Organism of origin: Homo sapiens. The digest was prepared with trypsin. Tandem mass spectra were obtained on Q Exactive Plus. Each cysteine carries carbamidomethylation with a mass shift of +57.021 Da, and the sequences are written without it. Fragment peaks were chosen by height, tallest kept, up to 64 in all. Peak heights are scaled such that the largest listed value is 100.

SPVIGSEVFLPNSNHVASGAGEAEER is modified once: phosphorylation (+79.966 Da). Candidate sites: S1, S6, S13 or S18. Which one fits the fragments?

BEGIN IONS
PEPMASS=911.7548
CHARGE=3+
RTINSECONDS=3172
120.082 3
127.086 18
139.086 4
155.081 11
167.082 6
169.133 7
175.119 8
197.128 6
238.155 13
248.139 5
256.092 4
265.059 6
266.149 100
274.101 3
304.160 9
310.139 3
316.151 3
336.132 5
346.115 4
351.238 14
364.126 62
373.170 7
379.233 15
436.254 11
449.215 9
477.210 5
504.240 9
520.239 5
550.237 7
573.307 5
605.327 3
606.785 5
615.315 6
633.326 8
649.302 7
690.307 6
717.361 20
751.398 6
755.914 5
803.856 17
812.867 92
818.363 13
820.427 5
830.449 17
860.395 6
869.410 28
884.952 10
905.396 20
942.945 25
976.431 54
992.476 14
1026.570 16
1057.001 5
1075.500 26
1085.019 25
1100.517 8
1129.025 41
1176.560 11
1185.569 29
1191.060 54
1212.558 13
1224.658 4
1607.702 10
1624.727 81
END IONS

The signal assigned to b3 at 364.126, y22²⁺ at 1129.025 and y23²⁺ at 1185.569 is compatible with S1 and not with S6. When tested against b3 at 364.126, y16²⁺ at 812.867 and y16 at 1624.727, the placement at S1 holds and the placement at S13 does not. b3 at 364.126, y16²⁺ at 812.867 and y16 at 1624.727 will fit S1 but will not fit S18. Position of the modification: S1. Written out: S(+79.97)PVIGSEVFLPNSNHVASGAGEAEER.

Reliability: secure
Peak identities:
| m/z | ion |
|---|---|
| 266.149 | b3-H3PO4 |
| 812.867 | y16²⁺ |
| 1624.727 | y16 |
| 364.126 | b3 |
| 976.431 | y10 |
| 1129.025 | y22²⁺ |
| 1185.569 | y23²⁺ |
| 869.410 | y17²⁺ |
| 1075.500 | y11 |
| 942.945 | y18²⁺ |
| 905.396 | y9 |
| 803.856 | y16-H2O²⁺ |
| 379.233 | b4-H3PO4 |
| 992.476 | y19²⁺ |
| 1212.558 | y12 |
| 818.363 | y8 |
| 1176.560 | y23-H2O²⁺ |
| 436.254 | b5-H3PO4 |
| 1607.702 | y16-NH3 |
| 449.215 | a4 |
| 504.240 | y4 |
| 304.160 | y2 |
| 175.119 | y1 |
| 1100.517 | y21²⁺ |
| 169.133 | internal PV-CO |
| 649.302 | internal PNSNHV |
| 373.170 | internal GSEV |
| 550.237 | internal PNSNH |
| 197.128 | internal PV |
| 690.307 | y6 |
| 751.398 | b8-H3PO4 |
| 167.082 | b2-H3PO4 |
| 265.059 | b2 |
| 1057.001 | y20²⁺ |
| 336.132 | a3 |
| 477.210 | b4 |
| 606.785 | y12²⁺ |
| 346.115 | b3-H2O |
| 256.092 | internal GSE-H2O |
| 274.101 | internal GSE |
| 120.082 | imm. F |
| 316.151 | internal SEV |